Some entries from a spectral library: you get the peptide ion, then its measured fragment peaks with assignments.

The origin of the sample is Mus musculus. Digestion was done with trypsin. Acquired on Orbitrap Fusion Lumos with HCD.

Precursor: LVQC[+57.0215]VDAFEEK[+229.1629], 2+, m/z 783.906
```text
x=120.081 y=84 = Imm-F
x=133.043 y=61 = Imm-C(cam)
x=136.075 y=31
x=146.092 y=86
x=173.128 y=53
x=178.200 y=210
x=178.207 y=55
x=185.165 y=322 = a2+
x=198.087 y=85
x=212.103 y=42
x=213.160 y=180 = b2+
x=228.134 y=101 = int. VQ
x=230.170 y=475 = whole tag
x=232.111 y=94 = int. C[+57.0215]V-CO
x=243.091 y=56
x=244.075 y=78
x=256.129 y=36
x=260.106 y=48 = int. C[+57.0215]V
x=261.102 y=38 = int. QC[+57.0215]-CO
x=271.086 y=81
x=272.070 y=232
x=280.129 y=45
x=282.181 y=38
x=284.124 y=31
x=286.140 y=33 = int. VDA
x=289.096 y=188 = int. QC[+57.0215]
x=297.156 y=115
x=313.244 y=37
x=341.218 y=163 = b3+
x=343.144 y=69
x=358.245 y=43
x=370.155 y=51
x=371.138 y=159
x=373.190 y=35
x=375.133 y=98 = int. C[+57.0215]VD
x=376.276 y=556 = y1+
x=388.165 y=80 = int. VQC[+57.0215]
x=410.240 y=85
x=447.313 y=38
x=485.182 y=123
x=486.165 y=146
x=487.308 y=61 = y2-H2O+
x=501.249 y=68 = b4+
x=505.318 y=488 = y2+
x=556.218 y=48
x=557.202 y=48
x=616.351 y=118 = y3-H2O+
x=632.393 y=53
x=634.361 y=643 = y3+
x=661.381 y=42
x=661.883 y=64
x=668.824 y=97 = y9-H2O++
x=700.407 y=48
x=781.429 y=724 = y4+
x=834.454 y=32 = y5-H2O+
x=852.466 y=641 = y5+
x=874.518 y=42
x=949.481 y=90 = y6-H2O+
x=967.493 y=999 = y6+
x=1048.550 y=37 = y7-H2O+
x=1066.562 y=382 = y7+
x=1226.591 y=336 = y8+
x=1337.624 y=95 = y9-NH3+
x=1354.650 y=57 = y9+
```
Estimated probability: 99%